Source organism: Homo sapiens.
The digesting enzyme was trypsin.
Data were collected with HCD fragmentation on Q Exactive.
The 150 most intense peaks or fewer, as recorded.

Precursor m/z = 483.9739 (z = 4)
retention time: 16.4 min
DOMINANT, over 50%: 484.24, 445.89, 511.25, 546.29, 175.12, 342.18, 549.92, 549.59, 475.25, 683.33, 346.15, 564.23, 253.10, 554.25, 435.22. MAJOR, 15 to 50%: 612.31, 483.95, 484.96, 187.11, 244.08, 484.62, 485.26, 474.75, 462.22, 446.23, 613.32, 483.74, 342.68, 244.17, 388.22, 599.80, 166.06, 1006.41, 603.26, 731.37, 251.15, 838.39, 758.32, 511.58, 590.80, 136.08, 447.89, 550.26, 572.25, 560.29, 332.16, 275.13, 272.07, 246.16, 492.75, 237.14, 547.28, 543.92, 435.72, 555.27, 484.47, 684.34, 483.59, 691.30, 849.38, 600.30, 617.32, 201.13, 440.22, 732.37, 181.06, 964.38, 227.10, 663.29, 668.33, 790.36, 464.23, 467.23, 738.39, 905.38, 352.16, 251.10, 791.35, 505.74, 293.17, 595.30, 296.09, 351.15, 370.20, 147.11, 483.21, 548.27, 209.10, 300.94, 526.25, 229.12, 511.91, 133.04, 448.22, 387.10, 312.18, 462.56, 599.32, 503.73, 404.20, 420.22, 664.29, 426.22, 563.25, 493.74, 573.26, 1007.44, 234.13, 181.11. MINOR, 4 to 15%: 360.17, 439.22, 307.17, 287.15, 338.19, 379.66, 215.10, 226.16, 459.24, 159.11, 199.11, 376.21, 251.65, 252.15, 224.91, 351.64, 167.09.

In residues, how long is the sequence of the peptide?
Its length is 16 residues.

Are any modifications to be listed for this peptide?
Yes, the peptide carries carbamidomethylation on C13 and carbamidomethylation on C14.

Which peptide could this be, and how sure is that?
HDVMAHVHTFGHC(+57.02)C(+57.02)PK, 99%

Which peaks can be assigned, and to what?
{"147.11": "y1", "244.17": "y2", "404.20": "y3", "564.23": "y4", "351.15": "y5^2", "758.32": "y6", "379.66": "y6^2", "905.38": "y7", "1006.41": "y8", "503.73": "y8^2", "572.25": "y9^2", "791.35": "y13^2", "253.10": "b2", "352.16": "b3", "554.25": "b5", "691.30": "b6", "346.15": "b6^2", "790.36": "b7", "563.25": "y9-H2O^2", "505.74": "b9-H2O^2", "526.25": "a5", "133.04": "Imm-C(cam)"}